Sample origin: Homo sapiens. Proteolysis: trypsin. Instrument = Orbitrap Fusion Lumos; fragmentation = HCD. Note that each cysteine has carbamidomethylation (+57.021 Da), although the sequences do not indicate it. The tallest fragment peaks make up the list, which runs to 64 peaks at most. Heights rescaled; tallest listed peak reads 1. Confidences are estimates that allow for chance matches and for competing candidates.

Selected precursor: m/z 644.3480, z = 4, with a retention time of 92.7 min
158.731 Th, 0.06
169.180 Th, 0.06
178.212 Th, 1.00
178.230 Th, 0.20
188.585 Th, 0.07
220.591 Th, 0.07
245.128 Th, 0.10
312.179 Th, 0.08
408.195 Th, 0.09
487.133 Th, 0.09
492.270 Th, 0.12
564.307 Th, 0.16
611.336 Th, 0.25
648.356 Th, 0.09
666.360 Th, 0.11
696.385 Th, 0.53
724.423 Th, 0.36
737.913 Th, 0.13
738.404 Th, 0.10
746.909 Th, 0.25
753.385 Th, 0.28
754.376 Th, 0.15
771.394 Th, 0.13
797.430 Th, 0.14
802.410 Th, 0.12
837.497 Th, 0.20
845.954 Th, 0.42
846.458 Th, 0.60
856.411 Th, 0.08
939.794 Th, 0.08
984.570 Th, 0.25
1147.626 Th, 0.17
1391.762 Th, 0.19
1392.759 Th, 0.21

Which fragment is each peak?
312.179 [y2+ +HR]; 611.336 [y4+ +GK[+114.0429]]; 724.423 [y5+ +L]; 837.497 [y6+ +I]; 984.570 [y7+ +F]; 1147.626 [y8+ +Y]; 1391.762 [y10+ +PF]; 696.385 [y10++]; 746.909 [y11++ +T]; 797.430 [y12++ +T]; 845.954 [y13++ +P]; 564.307 [y13+++]; 771.394 [b7+]; 737.913 [y11-H2O++]; 738.404 [y11-NH3++]; 753.385 [b7-H2O+]; 754.376 [b7-NH3+]; 245.128 [PF internal]; 846.458 [y13++ isotope]; 1392.759 [y10+ isotope]

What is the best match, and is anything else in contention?
QLLAEESLPTTPFYFILGK[+114.0429]HR (0.99)

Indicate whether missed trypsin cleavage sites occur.
No missed cleavages.

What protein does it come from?
WD repeat-containing protein 75 (WDR75, Q8IWA0), residues 683 to 703.

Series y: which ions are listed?
y2, y4, y5, y6, y7, y8, y10, y11, y12 and y13.

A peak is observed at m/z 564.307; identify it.
m/z 564.307 is due to y13+++, that is, the last 13 residues (PTTPFYFILGKHR), charge 3+.